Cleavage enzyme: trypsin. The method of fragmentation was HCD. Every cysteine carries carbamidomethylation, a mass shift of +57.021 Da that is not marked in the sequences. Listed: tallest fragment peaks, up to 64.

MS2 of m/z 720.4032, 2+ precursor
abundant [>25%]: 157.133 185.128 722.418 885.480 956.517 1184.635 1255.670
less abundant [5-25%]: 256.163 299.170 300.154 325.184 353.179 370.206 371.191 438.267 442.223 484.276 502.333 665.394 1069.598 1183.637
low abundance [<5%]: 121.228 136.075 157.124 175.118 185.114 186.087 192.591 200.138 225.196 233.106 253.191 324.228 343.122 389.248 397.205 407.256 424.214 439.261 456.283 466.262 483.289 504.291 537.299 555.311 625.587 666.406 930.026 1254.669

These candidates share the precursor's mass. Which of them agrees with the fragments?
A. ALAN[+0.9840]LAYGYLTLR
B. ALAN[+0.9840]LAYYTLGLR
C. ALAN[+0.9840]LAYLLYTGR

A

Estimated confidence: strong
Annotation:
y1+: 175.12
y3+: 389.25
y4+: 502.33
y5+: 665.39
y6+: 722.42
y7+: 885.48
y8+: 956.52
y9+: 1069.60
y10+: 1184.64
y11+: 1255.67
b2+: 185.13
b3+: 256.16
b4+: 371.19
b5+: 484.28
b6+: 555.31
b4-H2O+: 353.18
b5-H2O+: 466.26
b6-H2O+: 537.30
a2+: 157.13
a5+: 456.28
int. LAN[+0.9840]: 300.15
immonium Y: 136.08